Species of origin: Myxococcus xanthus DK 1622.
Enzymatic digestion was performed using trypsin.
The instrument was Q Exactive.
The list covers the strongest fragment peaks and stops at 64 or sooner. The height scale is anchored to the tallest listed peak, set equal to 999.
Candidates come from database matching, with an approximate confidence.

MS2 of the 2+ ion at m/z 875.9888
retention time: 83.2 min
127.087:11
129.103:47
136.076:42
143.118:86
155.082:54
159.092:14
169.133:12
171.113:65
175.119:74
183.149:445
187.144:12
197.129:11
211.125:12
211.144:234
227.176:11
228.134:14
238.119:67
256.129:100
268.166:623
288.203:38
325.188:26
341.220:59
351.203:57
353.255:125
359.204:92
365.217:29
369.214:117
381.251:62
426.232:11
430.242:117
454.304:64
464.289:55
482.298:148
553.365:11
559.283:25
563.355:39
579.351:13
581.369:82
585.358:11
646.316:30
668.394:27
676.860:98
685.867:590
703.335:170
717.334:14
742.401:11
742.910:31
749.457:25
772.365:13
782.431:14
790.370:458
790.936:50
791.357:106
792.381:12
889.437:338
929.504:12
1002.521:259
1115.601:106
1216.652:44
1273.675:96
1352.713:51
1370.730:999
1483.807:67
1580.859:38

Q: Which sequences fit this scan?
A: GLPLPGTLLVSGSEAPSR - confident

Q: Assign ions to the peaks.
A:
- 175.119: y1
- 359.204: y3
- 430.242: y4
- 559.283: y5
- 646.316: y6
- 703.335: y7
- 790.370: y8
- 889.437: y9
- 1002.521: y10
- 1115.601: y11
- 1216.652: y12
- 1273.675: y13
- 1370.730: y14
- 685.867: y14++
- 1483.807: y15
- 1580.859: y16
- 790.936: y16++
- 171.113: b2
- 268.166: b3
- 381.251: b4
- 749.457: b8
- 772.365: y8-H2O
- 1352.713: y14-H2O
- 676.860: y14-H2O++
- 143.118: a2
- 353.255: a4
- 127.087: internal-PG-CO
- 155.082: internal-PG
- 183.149: internal-LP-CO
- 211.144: internal-LP
- 227.176: internal-LL
- 238.119: internal-PGT-H2O
- 256.129: internal-PGT
- 365.217: internal-PLPG
- 369.214: internal-LPGT
- 482.298: internal-PGTLL
- 579.351: internal-PLPGTL
- 581.369: internal-PGTLLV

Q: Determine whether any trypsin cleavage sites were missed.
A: No site was missed.

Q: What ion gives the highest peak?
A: m/z 1370.730 corresponds to y14, i.e. the last 14 residues (PGTLLVSGSEAPSR), charge 1+.

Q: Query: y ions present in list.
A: y1, y3, y4, y5, y6, y7, y8, y9, y10, y11, y12, y13, y14, y15 and y16.

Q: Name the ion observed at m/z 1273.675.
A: m/z 1273.675 is y13: the last 13 residues (GTLLVSGSEAPSR), charge 1+.